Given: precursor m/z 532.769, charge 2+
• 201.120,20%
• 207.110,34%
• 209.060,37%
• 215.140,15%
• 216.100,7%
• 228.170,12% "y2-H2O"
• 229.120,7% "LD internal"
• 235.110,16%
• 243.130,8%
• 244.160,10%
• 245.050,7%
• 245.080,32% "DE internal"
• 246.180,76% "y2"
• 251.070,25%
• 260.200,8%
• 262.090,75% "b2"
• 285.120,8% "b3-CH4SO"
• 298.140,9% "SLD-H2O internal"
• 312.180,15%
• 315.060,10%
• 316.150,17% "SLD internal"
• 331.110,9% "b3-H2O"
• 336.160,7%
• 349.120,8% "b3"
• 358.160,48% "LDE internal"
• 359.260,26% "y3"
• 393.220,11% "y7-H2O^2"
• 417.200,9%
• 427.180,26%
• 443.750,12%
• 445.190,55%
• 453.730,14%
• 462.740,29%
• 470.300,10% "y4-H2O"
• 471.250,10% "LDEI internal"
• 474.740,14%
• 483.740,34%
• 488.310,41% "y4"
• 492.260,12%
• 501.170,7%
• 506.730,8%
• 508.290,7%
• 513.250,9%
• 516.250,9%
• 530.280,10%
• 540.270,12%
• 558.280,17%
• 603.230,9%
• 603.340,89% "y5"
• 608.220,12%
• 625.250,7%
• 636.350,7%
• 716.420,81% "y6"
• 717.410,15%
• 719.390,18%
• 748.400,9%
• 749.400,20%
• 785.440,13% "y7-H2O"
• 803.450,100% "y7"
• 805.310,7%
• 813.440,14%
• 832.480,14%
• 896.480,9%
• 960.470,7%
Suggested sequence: NM[Oxidation]SLDEIVK
Posterior probability: 99%
Modifications: oxidation on M2 | Calculated monoisotopic mass: 1063.5220 Da | Intensity explained: 51% | Backbone bonds with an ion: 6 of 8 | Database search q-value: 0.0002 | Protein match: Carbamoyl-phosphate synthase [ammonia], mitochondrial (Cps1, P07756) | Taxon: Rattus norvegicus | Measured neutral mass: 1063.523 Da | Specificity: one end was not made by the enzyme | Residues whose order the peaks leave open: N1-M2, V8-K9

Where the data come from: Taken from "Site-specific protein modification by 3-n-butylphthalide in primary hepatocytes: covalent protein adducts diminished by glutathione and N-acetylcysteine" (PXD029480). Sample organism: Rattus norvegicus. Enzymatic digestion was performed using trypsin. MS/MS acquired on Q Exactive HF-X.